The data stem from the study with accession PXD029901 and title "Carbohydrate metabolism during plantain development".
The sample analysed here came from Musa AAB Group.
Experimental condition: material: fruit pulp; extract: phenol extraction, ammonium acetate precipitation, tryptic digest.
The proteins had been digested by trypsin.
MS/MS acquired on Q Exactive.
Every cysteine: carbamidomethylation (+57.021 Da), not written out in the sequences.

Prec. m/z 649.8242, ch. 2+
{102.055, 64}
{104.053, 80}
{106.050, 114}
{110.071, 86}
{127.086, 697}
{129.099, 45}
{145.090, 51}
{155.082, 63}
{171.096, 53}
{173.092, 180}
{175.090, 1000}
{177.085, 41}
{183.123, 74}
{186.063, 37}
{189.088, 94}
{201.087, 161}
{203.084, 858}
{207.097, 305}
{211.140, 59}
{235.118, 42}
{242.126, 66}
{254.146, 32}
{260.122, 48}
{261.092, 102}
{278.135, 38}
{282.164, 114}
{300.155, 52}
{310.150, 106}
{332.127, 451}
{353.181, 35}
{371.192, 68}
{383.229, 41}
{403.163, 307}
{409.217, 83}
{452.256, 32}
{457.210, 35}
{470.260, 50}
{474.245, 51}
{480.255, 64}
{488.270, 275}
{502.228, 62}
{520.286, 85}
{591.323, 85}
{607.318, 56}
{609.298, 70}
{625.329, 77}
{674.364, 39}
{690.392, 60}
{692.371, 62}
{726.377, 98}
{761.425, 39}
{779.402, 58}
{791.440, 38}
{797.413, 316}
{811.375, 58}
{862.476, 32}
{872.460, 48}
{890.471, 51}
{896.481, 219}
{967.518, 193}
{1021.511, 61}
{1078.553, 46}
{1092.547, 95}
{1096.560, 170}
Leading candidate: AMEAVATHPIATS
P(correct): 99%
Formula: C55H91N15O19S; Theoretical neutral mass: 1297.6336 Da; Precursor mass error: +0.2 ppm; Backbone bonds with an ion: 10 of 12; Order not fixed by the main ion series: A1-M2, P9-I10
Identified fragments:
102.055  immonium E
104.053  immonium M
106.050  y1
110.071  immonium H
155.082  AT-H2O internal
173.092  AT internal
175.090  a2
189.088  y2-H2O
201.087  EA internal
203.084  b2
207.097  y2
235.118  HP internal
260.122  y3-H2O
261.092  ME internal
278.135  y3
300.155  EAV internal
310.150  ATH internal
332.127  b3
371.192  EAVA internal
383.229  PIAT internal
403.163  b4
409.217  VATH internal
470.260  y5-H2O
488.270  y5
502.228  b5
607.318  y6-H2O
625.329  y6
726.377  y7
779.402  y8-H2O
797.413  y8
811.375  b8
896.481  y9
967.518  y10
1021.511  b10
1078.553  y11-H2O
1092.547  b11
1096.560  y11